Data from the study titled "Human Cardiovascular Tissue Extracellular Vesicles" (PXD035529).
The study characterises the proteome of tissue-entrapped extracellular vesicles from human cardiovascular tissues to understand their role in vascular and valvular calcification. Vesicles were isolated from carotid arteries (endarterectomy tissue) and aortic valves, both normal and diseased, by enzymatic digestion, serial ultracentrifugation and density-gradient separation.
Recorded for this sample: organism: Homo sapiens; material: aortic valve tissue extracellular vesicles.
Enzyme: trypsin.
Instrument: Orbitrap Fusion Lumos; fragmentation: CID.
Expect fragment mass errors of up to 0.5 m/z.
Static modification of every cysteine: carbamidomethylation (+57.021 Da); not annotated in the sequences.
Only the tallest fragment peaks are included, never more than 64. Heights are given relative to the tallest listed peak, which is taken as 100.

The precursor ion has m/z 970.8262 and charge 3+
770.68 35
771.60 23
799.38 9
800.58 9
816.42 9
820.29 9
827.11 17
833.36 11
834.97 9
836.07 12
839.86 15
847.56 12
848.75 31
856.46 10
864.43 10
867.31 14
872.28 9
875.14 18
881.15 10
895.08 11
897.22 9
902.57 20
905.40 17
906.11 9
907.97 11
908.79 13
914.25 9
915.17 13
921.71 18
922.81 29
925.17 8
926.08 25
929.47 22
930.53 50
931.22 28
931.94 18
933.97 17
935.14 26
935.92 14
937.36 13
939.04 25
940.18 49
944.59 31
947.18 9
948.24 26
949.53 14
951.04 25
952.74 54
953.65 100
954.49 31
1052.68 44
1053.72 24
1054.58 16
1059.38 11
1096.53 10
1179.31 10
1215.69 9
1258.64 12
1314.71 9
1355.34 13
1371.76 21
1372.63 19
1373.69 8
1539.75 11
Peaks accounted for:
770.68 y(13)²⁺
816.42 b(7)-NH3
827.11 y(14)²⁺
833.36 b(7)
848.75 b(15)²⁺
930.53 b(8)
1052.68 y(9)
1053.72 y(9) iso1
1096.53 y(19)²⁺
1215.69 y(10)
1258.64 b(11)
1314.71 y(11)
1371.76 b(12)
1372.63 b(12) iso1
1539.75 y(13)
Plausible peptides:
* TVLELM[Dioxidation]NPEAQLPQVYPFAADLYQK, very low, 35%
* something unlisted, medium, 65%